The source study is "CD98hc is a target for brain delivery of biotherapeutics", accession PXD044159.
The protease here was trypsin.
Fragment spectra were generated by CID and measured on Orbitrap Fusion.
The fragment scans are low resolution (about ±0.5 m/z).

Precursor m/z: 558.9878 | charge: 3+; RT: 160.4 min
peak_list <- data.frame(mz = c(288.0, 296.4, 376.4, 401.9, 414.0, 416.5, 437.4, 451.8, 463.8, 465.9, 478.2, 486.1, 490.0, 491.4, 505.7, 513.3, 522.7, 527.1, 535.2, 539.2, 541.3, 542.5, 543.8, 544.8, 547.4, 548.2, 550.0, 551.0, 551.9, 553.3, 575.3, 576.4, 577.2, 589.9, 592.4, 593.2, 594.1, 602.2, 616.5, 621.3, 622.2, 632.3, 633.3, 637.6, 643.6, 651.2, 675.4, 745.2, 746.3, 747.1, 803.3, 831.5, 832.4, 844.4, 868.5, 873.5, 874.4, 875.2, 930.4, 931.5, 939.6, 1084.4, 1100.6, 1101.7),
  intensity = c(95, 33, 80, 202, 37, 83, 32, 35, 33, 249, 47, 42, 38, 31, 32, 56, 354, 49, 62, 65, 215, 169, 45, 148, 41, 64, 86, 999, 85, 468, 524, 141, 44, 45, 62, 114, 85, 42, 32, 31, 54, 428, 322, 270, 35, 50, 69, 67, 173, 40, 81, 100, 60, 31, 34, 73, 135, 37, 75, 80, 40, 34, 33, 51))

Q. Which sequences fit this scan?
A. [TMT6plex]-DYLPLVLGPTAMR - 0.98

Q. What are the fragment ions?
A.
  551.0 b8++
  575.3 y5
  553.3 prec-H2O+++
  632.3 y6
  522.7 b7++
  465.9 b6++
  576.4 y5 M+1
  593.2 a3
  831.5 b5
  288.0 y2-H2O or y5++
  416.5 b5++
  930.4 b6
  745.2 y7
  832.4 b5 M+1
  478.2 y4
  1100.6 b8
  621.3 b3
  844.4 y8

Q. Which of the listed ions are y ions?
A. y4, y5, y6, y7 and y8.